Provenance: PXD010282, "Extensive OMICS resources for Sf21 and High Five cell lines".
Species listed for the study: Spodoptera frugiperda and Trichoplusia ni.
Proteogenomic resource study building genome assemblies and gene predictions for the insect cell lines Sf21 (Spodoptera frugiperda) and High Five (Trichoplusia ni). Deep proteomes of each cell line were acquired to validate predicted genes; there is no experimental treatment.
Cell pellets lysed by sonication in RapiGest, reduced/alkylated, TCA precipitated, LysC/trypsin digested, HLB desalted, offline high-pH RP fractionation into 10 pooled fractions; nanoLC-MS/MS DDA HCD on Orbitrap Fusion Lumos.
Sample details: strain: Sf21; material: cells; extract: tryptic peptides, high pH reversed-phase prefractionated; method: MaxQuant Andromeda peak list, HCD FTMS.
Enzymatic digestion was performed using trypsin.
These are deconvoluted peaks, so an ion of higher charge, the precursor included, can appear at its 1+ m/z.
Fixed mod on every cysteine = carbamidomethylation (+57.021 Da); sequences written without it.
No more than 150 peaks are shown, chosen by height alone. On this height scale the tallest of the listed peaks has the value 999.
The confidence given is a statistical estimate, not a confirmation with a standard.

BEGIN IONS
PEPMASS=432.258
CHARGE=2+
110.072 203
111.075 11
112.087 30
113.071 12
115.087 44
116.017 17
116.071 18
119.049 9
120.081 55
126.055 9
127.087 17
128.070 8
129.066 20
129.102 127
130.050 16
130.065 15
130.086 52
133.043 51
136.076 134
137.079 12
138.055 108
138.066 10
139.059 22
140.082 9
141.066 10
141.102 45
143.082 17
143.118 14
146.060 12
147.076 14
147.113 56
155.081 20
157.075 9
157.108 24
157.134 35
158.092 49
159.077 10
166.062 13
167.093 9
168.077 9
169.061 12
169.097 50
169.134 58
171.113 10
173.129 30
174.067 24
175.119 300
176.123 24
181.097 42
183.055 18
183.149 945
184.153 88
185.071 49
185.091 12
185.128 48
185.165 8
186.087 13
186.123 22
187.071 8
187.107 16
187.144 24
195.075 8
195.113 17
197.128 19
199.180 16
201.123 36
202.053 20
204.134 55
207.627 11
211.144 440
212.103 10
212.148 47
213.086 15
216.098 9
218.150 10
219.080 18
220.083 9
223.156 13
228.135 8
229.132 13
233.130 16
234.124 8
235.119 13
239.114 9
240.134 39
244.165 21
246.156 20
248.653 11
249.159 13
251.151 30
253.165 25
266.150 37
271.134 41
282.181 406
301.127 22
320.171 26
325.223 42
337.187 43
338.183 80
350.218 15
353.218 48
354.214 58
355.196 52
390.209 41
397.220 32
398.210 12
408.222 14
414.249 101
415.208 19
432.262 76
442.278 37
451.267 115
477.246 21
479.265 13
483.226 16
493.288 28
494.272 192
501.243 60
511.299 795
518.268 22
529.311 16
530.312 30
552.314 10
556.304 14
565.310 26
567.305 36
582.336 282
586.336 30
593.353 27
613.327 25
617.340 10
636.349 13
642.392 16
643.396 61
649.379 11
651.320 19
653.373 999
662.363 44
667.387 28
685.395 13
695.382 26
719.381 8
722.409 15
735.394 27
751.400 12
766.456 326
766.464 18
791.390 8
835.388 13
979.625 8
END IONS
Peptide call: PLAAPPAAR
Match confidence: 99%
Runners-up: none
PTMs: none
Elemental formula: C39H66N12O10
Explained intensity: 64%
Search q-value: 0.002
Taxon: Spodoptera frugiperda
Precursor neutral mass: 862.501 Da
Residues whose order the peaks leave open: P6-A7
Fragment matches: y_7 at 653.373; a_2 at 183.149; y_5 at 511.299; b_2 at 211.144; b_3 at 282.181; y_8 at 766.456; y_1 at 175.119; y_6 at 582.336; y_5-NH3 at 494.272; y_4 at 414.249; a_2 isotope at 184.153; internal AP at 169.097; y_1-NH3 at 158.092; internal LA at 185.128; b_4 at 353.218; b_2 isotope at 212.148; internal AP-CO at 141.102; internal AA-CO at 115.087; internal AAPP at 337.187; a_4 at 325.223; internal AAP at 240.134; internal APP at 266.150; internal LA-CO at 157.134; y_4-NH3 at 397.220; immonium R-NH3 at 112.087; y_6-NH3 at 565.310; y_1 isotope at 176.123; y_1-H2O at 157.108; y_2 at 246.156; internal PP at 195.113; internal AA at 143.082; b_6-H2O at 529.311; y_2-NH3 at 229.132; y_7-NH3 at 636.349; y_4++ at 207.627